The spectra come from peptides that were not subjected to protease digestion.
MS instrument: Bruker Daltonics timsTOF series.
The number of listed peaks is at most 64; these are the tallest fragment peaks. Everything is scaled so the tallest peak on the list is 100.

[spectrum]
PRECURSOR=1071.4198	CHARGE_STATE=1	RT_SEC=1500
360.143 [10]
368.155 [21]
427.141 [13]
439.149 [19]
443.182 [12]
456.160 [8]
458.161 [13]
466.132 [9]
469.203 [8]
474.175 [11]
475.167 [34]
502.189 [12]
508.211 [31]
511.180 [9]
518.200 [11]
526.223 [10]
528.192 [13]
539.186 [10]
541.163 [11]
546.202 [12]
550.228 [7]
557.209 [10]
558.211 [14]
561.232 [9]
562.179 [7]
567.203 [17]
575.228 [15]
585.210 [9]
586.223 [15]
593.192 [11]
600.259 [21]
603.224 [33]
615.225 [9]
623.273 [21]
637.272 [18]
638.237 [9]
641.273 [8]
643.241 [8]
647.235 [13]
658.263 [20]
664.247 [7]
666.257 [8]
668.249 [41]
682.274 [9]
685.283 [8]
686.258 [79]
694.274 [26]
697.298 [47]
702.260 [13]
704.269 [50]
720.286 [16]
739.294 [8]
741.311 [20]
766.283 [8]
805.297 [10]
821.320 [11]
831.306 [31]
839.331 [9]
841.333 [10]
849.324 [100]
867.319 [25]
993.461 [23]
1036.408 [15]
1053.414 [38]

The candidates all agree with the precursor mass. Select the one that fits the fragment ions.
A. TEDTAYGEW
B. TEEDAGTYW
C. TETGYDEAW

B. The number of matched b and y ions is 3 for A, 10 for B and 2 for C.

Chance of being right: 99%
Assigned peaks: 360.143 b3, 368.155 y2, 469.203 y3, 475.167 b4, 508.211 y4-H2O, 518.200 a5, 526.223 y4, 528.192 b5-H2O, 546.202 b5, 575.228 a6, 585.210 b6-H2O, 603.224 b6, 686.258 b7-H2O, 694.274 y6-H2O, 704.269 b7, 839.331 a8, 841.333 y7, 849.324 b8-H2O, 867.319 b8, 1053.414 parent-H2O